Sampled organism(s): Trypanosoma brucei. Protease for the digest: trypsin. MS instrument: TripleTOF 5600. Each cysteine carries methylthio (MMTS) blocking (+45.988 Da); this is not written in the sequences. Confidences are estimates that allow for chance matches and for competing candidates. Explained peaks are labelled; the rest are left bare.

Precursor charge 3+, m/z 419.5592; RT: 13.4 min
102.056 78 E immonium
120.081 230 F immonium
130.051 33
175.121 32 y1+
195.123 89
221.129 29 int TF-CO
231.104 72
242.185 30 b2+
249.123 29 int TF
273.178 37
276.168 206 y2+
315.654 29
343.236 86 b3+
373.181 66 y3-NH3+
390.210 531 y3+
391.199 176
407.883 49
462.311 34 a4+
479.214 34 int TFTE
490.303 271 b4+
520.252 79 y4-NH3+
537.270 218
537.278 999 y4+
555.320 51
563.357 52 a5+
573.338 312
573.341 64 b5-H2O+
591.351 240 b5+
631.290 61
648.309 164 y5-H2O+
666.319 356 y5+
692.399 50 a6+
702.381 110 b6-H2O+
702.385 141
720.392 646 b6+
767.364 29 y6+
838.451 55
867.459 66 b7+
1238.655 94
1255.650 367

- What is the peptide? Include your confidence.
  1. KITFTEFNTR: 99%

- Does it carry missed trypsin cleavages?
  The missed-cleavage count is 1, with no cut after K1.